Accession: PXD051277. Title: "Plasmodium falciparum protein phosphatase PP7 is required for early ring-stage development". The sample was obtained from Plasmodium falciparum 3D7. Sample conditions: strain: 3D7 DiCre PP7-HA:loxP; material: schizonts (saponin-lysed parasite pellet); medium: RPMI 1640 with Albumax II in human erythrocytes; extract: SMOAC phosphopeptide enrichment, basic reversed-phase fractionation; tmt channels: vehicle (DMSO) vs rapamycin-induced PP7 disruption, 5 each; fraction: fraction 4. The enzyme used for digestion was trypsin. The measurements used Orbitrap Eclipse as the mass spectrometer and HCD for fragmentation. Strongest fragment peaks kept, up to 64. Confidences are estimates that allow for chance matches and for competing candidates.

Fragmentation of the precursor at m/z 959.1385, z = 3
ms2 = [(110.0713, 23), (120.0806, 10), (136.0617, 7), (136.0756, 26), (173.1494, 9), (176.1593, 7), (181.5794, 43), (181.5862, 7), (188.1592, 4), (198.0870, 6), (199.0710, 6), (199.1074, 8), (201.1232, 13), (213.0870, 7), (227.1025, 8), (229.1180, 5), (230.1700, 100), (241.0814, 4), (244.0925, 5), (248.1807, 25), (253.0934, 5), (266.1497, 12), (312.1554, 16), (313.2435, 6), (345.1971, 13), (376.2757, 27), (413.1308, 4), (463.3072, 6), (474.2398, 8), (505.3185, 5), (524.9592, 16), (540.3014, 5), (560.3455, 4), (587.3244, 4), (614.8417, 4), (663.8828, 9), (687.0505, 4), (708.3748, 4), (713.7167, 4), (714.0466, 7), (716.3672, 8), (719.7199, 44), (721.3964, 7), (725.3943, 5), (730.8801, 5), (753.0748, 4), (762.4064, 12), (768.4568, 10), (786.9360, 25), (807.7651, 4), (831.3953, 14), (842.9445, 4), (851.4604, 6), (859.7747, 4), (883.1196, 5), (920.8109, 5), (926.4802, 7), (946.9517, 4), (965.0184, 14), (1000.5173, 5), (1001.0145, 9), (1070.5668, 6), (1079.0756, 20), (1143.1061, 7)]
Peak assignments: {"b1 +(tmt)-D": 345.1971, "b2 +E": 474.2398, "b3 +I": 587.3244, "b4 +E": 716.3672, "b5 +D": 831.3953, "b9++": 786.9360, "b10++ +E": 851.4604, "b12++ +LN": 965.0184, "b14++ +LD": 1079.0756, "b15++ +Q": 1143.1061, "y2-H3PO4": 201.1232, "b10-NH3++": 842.9445, "b14-NH3++": 1070.5668, "prec-H3PO4+++": 926.4802, "imm(Y)": 136.0756, "tag ion": 230.1700}
Ranked matches:
1. (tmt)-DEIEDRLK(tmt)DELNLDQYES(ph)I (75%)
2. (tmt)-DEIEDRLK(tmt)DELNLDQY(ph)ESI (20%)
The site of the modification is ambiguous.
From protein: Uncharacterized protein (PF3D7_0910300, Q8I349) | Residues: 414-432 | Taxon: Plasmodium falciparum | Observed mass: 2874.394 Da